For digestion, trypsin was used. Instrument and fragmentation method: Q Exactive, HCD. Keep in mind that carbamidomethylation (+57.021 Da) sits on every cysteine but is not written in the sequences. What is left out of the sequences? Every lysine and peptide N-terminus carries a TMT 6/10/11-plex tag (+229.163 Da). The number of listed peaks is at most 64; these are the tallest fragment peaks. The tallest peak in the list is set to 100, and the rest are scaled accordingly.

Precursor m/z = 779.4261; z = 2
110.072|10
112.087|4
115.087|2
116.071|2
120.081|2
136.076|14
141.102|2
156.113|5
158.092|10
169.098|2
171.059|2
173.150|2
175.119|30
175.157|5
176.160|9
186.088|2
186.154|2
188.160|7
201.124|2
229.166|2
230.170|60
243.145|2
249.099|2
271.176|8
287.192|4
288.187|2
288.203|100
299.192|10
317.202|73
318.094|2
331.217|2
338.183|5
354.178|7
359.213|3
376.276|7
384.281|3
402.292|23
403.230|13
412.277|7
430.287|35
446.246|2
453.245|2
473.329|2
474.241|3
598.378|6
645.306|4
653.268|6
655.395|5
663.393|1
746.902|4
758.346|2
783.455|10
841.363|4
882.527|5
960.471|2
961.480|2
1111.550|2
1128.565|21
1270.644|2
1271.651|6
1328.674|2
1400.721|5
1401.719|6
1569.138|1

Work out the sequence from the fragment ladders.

For precursor m/z 779.4261 and charge 2+: neutral mass 1556.838 Da.

From a start of water plus a proton (19.018), the y ions read from the C-terminal end:
y1 175.119: +156.101 = R
y2 288.203: +113.084 = L/I
y3 403.230: +115.027 = D
y? 960.471: +557.241 = unidentified residues
y? 1128.565: +168.094 = a gap consistent with A + P
Interval from the last y ion to the full peptide (MH+): 429.28 = a gap consistent with L/I + S, or T + V, after taking off the terminal +229.16

From a start of one proton (1.007), the b ions read from the N-terminal end:
b1 317.202: +316.195 = S with the terminal +229.16
b2 430.287: +113.085 = L/I
b4 598.378: +168.091 = a gap consistent with A + P
b5 655.395: +57.017 = G
b6 783.455: +128.060 = Q
b7 882.527: +99.072 = V
b? 1270.644: +388.117 = unidentified residues
Subtracting water and the last b ion from MH+: 269.19 = a gap consistent with L/I + R

Across the two ladders, b 882.527 to the complement of y 403.230: 273.10 = a gap consistent with C(+57.02) + L/I, or S + W

Reading, N- to C-terminus: SL(168.091 Da)GQV(273.10 Da)DLR (unresolved stretches are given as masses). Read L as L or I.

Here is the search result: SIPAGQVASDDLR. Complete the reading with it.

PA weighs 168.090, for the gap of 168.091.
ASD weighs 273.096, for the gap of 273.10.
Peptide mass: 1556.836 Da (calculated).

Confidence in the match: 0.99
Annotation:
ion	m/z
immonium R-NH3	112.087
internal PA-CO	141.102
y1-NH3	158.092
internal PA	169.098
y1	175.119
internal GQ	186.088
whole tag	230.170
y2-NH3	271.176
y2	288.203
b1	317.202
internal SDD	318.094
internal PAGQ	354.178
a2	402.292
y3	403.230
b2-H2O	412.277
b2	430.287
internal PAGQV	453.245
b4	598.378
b5	655.395
b6	783.455
b7	882.527
y9	960.471
y11-NH3	1111.550
y11	1128.565
b11	1270.644